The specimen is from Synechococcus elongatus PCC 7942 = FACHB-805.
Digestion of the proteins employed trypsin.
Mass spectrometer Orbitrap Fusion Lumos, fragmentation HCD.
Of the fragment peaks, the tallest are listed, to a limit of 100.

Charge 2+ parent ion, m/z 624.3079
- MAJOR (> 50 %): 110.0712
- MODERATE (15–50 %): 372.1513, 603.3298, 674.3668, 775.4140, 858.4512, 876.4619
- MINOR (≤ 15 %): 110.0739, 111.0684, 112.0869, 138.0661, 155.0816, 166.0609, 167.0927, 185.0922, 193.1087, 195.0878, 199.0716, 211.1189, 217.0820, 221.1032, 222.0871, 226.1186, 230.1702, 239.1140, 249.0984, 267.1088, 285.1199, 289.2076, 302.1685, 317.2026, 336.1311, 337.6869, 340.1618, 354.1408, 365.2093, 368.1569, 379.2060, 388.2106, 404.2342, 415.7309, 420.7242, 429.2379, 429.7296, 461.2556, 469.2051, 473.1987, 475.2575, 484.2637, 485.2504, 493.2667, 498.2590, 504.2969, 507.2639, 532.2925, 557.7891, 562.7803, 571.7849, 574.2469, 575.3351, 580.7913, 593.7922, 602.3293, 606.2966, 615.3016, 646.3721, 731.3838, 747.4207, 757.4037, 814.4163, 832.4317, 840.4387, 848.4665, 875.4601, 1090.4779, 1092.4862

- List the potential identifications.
  [+229.1629]-SSGAAATTHES
Probability: 0.99

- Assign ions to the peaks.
  110.0712  immonium H
876.4619  b8
775.4140  b7
603.3298  b5
674.3668  b6
372.1513  y3
858.4512  b8-H2O
532.2925  b4
267.1088  int HE
239.1140  int TH
757.4037  b7-H2O
571.7849  b10++
848.4665  a8
211.1189  int TH-CO
498.2590  b9-H2O++
507.2639  b9++
615.3016  precursor-H2O++
230.1702  tag ion
217.0820  y2-H2O
473.1987  y4
747.4207  a7
368.1569  int THE
575.3351  a5
461.2556  b3
317.2026  b1
646.3721  a6
249.0984  int HE-H2O
504.2969  a4
404.2342  b2
354.1408  y3-H2O
221.1032  int TH-H2O
574.2469  y5
562.7803  b10-H2O++
340.1618  int TTH
469.2051  int TTHE
289.2076  a1

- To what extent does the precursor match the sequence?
  A theoretical m/z of 624.3069 puts the error at +1.6 ppm.